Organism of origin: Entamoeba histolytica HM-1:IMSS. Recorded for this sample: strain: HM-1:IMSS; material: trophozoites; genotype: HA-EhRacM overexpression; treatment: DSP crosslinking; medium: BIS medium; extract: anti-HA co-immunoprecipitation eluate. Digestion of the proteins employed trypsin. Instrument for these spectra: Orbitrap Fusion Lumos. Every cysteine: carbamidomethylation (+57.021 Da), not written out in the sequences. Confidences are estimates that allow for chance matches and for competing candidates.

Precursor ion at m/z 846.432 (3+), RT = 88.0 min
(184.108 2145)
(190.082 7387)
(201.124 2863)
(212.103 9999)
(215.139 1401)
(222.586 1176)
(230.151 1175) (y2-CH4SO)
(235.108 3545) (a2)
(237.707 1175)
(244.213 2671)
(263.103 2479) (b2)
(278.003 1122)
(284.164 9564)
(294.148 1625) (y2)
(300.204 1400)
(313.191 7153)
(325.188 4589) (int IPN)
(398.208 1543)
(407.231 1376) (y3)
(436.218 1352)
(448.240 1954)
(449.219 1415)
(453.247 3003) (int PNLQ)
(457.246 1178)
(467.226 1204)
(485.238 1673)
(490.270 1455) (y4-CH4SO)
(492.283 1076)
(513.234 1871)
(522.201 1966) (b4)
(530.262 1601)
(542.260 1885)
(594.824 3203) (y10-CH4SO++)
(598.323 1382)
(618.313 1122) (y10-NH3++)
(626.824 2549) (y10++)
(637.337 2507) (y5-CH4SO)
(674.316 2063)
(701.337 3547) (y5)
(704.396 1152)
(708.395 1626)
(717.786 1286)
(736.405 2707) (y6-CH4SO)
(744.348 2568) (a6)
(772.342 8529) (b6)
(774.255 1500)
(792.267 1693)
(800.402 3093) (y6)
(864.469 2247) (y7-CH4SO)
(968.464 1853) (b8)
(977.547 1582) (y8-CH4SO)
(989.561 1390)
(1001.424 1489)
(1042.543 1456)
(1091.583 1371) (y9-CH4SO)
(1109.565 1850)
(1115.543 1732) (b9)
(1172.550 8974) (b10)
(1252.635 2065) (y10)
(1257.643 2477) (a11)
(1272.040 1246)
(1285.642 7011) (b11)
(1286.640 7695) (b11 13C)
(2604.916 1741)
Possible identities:
* DFVCLHPVFGIPNLQVFM[+15.9949]LM[+15.9949]K - near certain, 99%
Modifications: oxidation on M18 and oxidation on M20; Elemental formula: C118H181N27O29S3; Matched intensity: 51%; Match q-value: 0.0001; Taxon: Entamoeba histolytica; Order not fixed by the main ion series: D1-F2, V3-C4, L5-H6, P7-V8, P12-Q15, F17-M18, M20-K21